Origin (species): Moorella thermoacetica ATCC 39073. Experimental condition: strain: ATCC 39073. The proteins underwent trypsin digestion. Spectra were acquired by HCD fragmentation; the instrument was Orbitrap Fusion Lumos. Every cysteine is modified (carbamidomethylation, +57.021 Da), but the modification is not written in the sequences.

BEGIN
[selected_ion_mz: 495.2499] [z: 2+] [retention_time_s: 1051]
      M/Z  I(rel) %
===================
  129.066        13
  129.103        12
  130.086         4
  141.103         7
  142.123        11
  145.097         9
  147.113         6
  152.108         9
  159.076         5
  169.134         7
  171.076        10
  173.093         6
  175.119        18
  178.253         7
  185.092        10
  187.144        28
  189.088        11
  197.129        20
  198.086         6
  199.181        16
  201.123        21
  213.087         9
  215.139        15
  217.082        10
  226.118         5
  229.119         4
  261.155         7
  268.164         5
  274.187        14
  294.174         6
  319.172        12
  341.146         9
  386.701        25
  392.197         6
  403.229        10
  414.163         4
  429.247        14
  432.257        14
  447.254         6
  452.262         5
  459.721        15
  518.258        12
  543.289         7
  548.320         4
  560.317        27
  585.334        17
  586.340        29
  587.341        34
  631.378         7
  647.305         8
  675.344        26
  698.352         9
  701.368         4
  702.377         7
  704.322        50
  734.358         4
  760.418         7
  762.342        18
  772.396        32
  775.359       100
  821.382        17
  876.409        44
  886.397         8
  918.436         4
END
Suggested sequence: LTAGEDEVR - 0.99
Modifications: none
Elemental formula: C40H68N12O17
Mass error: +2.7 ppm
Explained intensity: 36%
Measured neutral mass: 988.485 Da
Order taken from the database: none
Peak assignments:
175.119,y1
187.144,a2
197.129,b2-H2O
215.139,b2
268.164,b3-H2O
274.187,y2
403.229,y3
518.258,y4
647.305,y5
704.322,y6
775.359,y7
876.409,y8